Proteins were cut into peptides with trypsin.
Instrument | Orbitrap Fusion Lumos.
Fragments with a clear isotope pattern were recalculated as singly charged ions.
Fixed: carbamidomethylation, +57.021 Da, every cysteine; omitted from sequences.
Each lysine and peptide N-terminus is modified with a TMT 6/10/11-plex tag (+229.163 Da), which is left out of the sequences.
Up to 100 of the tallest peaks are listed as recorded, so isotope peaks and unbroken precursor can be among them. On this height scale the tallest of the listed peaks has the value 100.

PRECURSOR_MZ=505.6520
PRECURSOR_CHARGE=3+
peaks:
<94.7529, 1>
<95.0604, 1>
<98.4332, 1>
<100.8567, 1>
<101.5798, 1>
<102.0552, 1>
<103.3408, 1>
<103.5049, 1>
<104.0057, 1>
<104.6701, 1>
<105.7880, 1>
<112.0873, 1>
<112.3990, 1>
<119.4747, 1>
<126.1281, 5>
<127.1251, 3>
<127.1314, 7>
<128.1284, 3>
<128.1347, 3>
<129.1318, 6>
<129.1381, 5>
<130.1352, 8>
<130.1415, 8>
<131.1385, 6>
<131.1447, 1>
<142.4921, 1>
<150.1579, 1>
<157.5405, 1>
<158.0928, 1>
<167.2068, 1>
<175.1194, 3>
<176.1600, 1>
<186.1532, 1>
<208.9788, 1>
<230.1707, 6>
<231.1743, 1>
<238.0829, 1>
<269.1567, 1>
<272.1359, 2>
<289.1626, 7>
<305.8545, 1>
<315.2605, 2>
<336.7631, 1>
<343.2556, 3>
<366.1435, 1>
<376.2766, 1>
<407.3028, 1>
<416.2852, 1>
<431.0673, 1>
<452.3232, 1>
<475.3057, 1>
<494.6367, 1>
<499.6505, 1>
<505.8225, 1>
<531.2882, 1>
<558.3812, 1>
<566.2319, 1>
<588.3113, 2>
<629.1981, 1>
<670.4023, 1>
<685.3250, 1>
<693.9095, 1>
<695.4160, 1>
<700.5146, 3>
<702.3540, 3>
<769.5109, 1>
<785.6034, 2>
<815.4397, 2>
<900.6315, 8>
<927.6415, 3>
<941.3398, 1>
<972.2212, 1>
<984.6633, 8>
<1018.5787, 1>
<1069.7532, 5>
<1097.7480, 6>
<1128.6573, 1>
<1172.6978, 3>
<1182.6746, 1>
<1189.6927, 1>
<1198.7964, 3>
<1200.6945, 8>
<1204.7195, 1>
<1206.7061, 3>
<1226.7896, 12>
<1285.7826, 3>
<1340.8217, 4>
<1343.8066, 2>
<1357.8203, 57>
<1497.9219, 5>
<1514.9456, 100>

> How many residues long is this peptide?
Peptide length = 9 residues.

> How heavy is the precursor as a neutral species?
1513.934 Da, calculated as (m/z − 1.00728) × 3.

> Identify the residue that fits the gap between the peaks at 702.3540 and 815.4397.
The spacing comes out at 113.0857. That corresponds to leucine or isoleucine (L/I), residue mass 113.0841.

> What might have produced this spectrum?
  IKINGLENR - secure

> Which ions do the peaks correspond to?
102.06 (immonium E), 112.09 (immonium R-NH3), 126.13 (reporter ion), 127.13 (reporter ion), 127.13 (reporter ion), 128.13 (reporter ion), 128.13 (reporter ion), 129.13 (reporter ion), 129.14 (reporter ion), 130.14 (reporter ion), 130.14 (reporter ion), 131.14 (reporter ion), 131.14 (reporter ion), 158.09 (y1-NH3), 175.12 (y1), 230.17 (cleaved tag), 231.17 (cleaved tag+i), 272.14 (y2-NH3), 289.16 (y2), 315.26 (a1), 343.26 (b1), 407.30 (b3²⁺), 499.65 (prec-H2O³⁺), 531.29 (y4), 588.31 (y5), 685.33 (y6-NH3), 700.51 (b2), 702.35 (y6), 785.60 (a3), 815.44 (y7), 927.64 (b4), 984.66 (b5), 1069.75 (a6), 1097.75 (b6), 1172.70 (y8), 1198.80 (a7), 1226.79 (b7), 1340.82 (b8), 1514.95 (prec)

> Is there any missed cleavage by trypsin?
1, after K2.